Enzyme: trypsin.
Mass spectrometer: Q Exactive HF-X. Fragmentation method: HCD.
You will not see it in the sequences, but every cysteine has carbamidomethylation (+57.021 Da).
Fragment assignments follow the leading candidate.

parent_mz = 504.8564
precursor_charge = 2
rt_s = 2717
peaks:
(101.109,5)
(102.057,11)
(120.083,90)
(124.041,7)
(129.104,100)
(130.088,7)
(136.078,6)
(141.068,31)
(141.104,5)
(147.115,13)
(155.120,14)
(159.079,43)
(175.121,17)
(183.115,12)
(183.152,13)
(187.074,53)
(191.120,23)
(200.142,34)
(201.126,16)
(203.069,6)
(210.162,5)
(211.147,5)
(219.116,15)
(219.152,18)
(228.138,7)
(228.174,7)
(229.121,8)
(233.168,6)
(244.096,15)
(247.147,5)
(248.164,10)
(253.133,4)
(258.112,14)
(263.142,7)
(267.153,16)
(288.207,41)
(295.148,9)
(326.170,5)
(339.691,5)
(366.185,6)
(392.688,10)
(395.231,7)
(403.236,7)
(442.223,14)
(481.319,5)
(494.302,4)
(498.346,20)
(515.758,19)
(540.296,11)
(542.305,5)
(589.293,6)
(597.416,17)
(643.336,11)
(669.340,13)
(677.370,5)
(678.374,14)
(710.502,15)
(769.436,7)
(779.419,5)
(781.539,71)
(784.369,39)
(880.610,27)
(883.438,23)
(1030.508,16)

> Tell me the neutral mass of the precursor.
That works out to 1007.698 Da: (m/z − 1.00728) × 2.

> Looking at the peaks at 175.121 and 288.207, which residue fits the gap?
They sit 113.086 apart, and that matches leucine or isoleucine (L/I) (residue mass 113.084).

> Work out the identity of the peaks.
781.539 y7; 288.207 y2; 880.610 y8; 498.346 y4; 597.416 y5; 175.121 y1; 710.502 y6; 228.174 b2; 101.109 a1; 211.147 b2-NH3; 481.319 y4-NH3; 210.162 b2-H2O

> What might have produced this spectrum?
KVAIVPILR
Confidence: very high, 99%

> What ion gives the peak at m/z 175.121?
m/z 175.121 represents y1, namely the last residue (R), charge 1+.